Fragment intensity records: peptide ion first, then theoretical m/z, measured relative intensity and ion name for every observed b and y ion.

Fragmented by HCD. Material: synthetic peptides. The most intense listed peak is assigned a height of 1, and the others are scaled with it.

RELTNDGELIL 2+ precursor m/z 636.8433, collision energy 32
| 132.1019 | 0.03 | = y_1;
| 245.1860 | 0.12 | = y_2;
| 365.1799 | 0.02 | = b_6(2+);
| 393.6907 | 0.03 | = b_7(2+);
| 399.2350 | 0.03 | = b_3;
| 458.2120 | 0.05 | = b_8(2+);
| 500.2827 | 0.02 | = b_4;
| 514.7540 | 0.02 | = b_9(2+);
| 614.3256 | 0.03 | = b_5;
| 729.3526 | 0.11 | = b_6;
| 786.3741 | 0.09 | = b_7;
| 915.4166 | 1.00 | = b_8;
| 1028.5007 | 0.88 | = b_9;
| 1141.5848 | 0.05 | = b_10

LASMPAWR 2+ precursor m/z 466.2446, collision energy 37
| 175.1190 | 0.28 | = y_1;
| 185.1284 | 0.45 | = b_2;
| 265.1477 | 0.18 | = y_4(2+);
| 272.1605 | 0.26 | = b_3;
| 361.1983 | 0.07 | = y_2;
| 432.2354 | 0.11 | = y_3;
| 529.2881 | 1.00 | = y_4;
| 660.3286 | 0.11 | = y_5;
| 747.3607 | 0.67 | = y_6;
| 818.3978 | 0.27 | = y_7

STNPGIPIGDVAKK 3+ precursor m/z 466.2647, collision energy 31
| 147.1128 | 0.10 | = y_1;
| 189.0870 | 0.20 | = b_2;
| 223.1603 | 0.02 | = y_4(2+);
| 275.2078 | 0.06 | = y_2;
| 280.6738 | 0.01 | = y_5(2+);
| 303.1299 | 0.04 | = b_3;
| 309.1845 | 0.03 | = y_6(2+);
| 346.2449 | 0.08 | = y_3;
| 400.1827 | 0.01 | = b_4;
| 414.2529 | 0.58 | = y_8(2+);
| 445.3133 | 0.12 | = y_4;
| 457.2041 | 0.10 | = b_5;
| 470.7949 | 0.03 | = y_9(2+);
| 499.3057 | 0.02 | = y_10(2+);
| 547.8320 | 0.31 | = y_11(2+);
| 560.3402 | 0.05 | = y_5;
| 570.2882 | 0.09 | = b_6;
| 604.8535 | 0.05 | = y_12(2+);
| 617.3617 | 0.48 | = y_6;
| 667.3409 | 0.02 | = b_7;
| 730.4457 | 0.12 | = y_7;
| 827.4985 | 1.00 | = y_8;
| 940.5826 | 0.03 | = y_9;
| 997.6041 | 0.05 | = y_10

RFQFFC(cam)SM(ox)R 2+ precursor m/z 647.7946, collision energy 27
| 175.1190 | 1.00 | = y_1;
| 304.1768 | 0.14 | = b_2;
| 322.1544 | 0.43 | = y_2;
| 432.2354 | 0.29 | = b_3;
| 443.7051 | 0.07 | = b_6(2+);
| 579.3038 | 0.36 | = b_4;
| 716.2855 | 0.07 | = y_5;
| 726.3722 | 0.57 | = b_5;
| 886.4028 | 0.36 | = b_6;
| 973.4349 | 0.36 | = b_7;
| 991.4124 | 0.14 | = y_7;
| 1120.4703 | 0.36 | = b_8;
| 1138.4808 | 0.43 | = y_8

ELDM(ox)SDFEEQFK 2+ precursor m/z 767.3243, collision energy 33
| 147.1128 | 0.39 | = y_1;
| 243.1339 | 0.12 | = b_2;
| 294.1812 | 0.57 | = y_2;
| 414.2003 | 0.03 | = y_6(2+);
| 422.2398 | 0.33 | = y_3;
| 505.1963 | 0.04 | = b_4;
| 551.2824 | 0.51 | = y_4;
| 588.7475 | 0.05 | = y_9(2+);
| 680.3250 | 0.44 | = y_5;
| 827.3934 | 0.66 | = y_6;
| 942.4203 | 0.60 | = y_7;
| 1029.4524 | 1.00 | = y_8;
| 1176.4878 | 0.17 | = y_9;
| 1291.5148 | 0.27 | = y_10

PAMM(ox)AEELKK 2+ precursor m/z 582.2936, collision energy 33
| 147.1128 | 0.51 | = y_1;
| 169.0972 | 1.00 | = b_2;
| 275.2078 | 0.30 | = y_2;
| 300.1376 | 0.24 | = b_3;
| 388.2918 | 0.18 | = y_3;
| 432.7284 | 0.05 | = y_7(2+);
| 447.1730 | 0.21 | = b_4;
| 498.2487 | 0.31 | = y_8(2+);
| 517.3344 | 0.12 | = y_4;
| 518.2101 | 0.12 | = b_5;
| 533.7672 | 0.22 | = y_9(2+);
| 646.3770 | 0.13 | = y_5;
| 647.2527 | 0.19 | = b_6;
| 717.4141 | 0.35 | = y_6;
| 776.2953 | 0.36 | = b_7;
| 864.4495 | 0.33 | = y_7;
| 889.3794 | 0.25 | = b_8;
| 995.4900 | 0.55 | = y_8;
| 1017.4744 | 0.08 | = b_9;
| 1066.5271 | 0.42 | = y_9

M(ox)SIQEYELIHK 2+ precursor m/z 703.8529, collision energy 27
| 147.1128 | 0.19 | = y_1;
| 235.0747 | 0.80 | = b_2;
| 284.1717 | 0.70 | = y_2;
| 348.1588 | 0.95 | = b_3;
| 397.2558 | 0.20 | = y_3;
| 476.2173 | 0.15 | = b_4;
| 510.3398 | 0.24 | = y_4;
| 530.2771 | 0.10 | = y_8(2+);
| 586.8192 | 0.20 | = y_9(2+);
| 605.2599 | 0.13 | = b_5;
| 630.3351 | 0.06 | = y_10(2+);
| 630.8001 | 0.09 | = b_10(2+);
| 639.3824 | 0.26 | = y_5;
| 768.3232 | 0.04 | = b_6;
| 802.4457 | 0.54 | = y_6;
| 897.3658 | 0.05 | = b_7;
| 931.4883 | 0.72 | = y_7;
| 1010.4500 | 0.08 | = b_8;
| 1059.5470 | 1.00 | = y_8;
| 1123.5339 | 0.06 | = b_9;
| 1172.6310 | 0.34 | = y_9;
| 1259.6631 | 0.13 | = y_10